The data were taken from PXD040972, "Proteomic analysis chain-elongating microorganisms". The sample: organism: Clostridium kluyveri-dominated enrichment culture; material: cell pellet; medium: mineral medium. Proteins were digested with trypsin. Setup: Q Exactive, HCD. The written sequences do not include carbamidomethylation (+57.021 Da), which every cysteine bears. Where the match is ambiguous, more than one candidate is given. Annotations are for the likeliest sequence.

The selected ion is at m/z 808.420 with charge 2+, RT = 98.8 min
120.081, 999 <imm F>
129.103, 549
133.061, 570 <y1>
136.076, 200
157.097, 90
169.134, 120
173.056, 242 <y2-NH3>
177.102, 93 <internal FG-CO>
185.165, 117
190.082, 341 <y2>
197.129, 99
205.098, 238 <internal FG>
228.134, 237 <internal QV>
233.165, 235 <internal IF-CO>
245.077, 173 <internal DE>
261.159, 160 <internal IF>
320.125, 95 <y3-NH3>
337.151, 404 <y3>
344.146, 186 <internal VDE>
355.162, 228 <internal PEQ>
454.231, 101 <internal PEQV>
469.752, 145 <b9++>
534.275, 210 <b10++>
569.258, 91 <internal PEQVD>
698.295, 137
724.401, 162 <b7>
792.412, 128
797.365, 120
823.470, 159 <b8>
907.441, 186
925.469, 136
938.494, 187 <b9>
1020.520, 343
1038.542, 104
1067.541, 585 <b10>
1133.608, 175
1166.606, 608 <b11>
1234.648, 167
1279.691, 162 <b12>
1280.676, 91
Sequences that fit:
1) AGIKPEQVDEVIFGN (prob. 99%)
Modified residues: none | Elemental formula: C72H114N18O24 | Cleavages seen: 8 of 14 | Order not fixed by the main ion series: A1-Q7